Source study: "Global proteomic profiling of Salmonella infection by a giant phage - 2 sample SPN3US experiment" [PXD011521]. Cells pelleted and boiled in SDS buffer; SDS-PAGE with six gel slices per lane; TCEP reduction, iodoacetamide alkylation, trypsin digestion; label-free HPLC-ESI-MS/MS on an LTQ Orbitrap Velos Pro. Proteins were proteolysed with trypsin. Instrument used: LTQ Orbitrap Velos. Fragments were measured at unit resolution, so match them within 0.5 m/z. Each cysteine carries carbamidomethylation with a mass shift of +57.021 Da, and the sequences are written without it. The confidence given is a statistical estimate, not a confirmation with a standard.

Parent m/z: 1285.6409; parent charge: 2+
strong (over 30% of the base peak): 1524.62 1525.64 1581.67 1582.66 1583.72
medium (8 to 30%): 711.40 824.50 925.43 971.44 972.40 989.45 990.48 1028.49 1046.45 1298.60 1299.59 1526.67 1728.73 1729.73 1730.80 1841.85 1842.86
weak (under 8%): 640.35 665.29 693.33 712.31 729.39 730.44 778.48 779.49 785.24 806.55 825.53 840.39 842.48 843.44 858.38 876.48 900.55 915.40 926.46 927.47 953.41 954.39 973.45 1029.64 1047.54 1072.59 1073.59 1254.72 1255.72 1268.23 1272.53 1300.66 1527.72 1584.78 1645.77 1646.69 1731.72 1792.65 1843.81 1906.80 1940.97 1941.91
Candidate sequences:
1) ATGIADTVLFGPEPEFFLFDDIR (0.90)
Mods: none
Calculated mass: 2569.2741 Da
Error: -2.6 ppm
Backbone bonds with an ion: 10 of 22
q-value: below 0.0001
Ion assignments: 665.29 y5; 711.40 b8-H2O; 729.39 b8; 778.48 y6; 779.49 y6+i; 824.50 b9-H2O; 825.53 b9-H2O+i; 842.48 b9; 843.44 b9+i; 925.43 y7; 926.46 y7+i; 971.44 b10-H2O; 972.40 b10-H2O+i; 989.45 b10; 990.48 b10+i; 1028.49 b11-H2O; 1029.64 b11-H2O+i; 1046.45 b11; 1047.54 b11+i; 1072.59 y8; 1073.59 y8+i; 1254.72 b13-H2O; 1255.72 b13-H2O+i; 1272.53 b13; 1298.60 y10; 1299.59 y10+i; 1524.62 y12; 1525.64 y12+i; 1581.67 y13; 1582.66 y13+i; 1645.77 b16; 1646.69 b16+i; 1728.73 y14; 1729.73 y14+i; 1841.85 y15; 1842.86 y15+i; 1940.97 y16; 1941.91 y16+i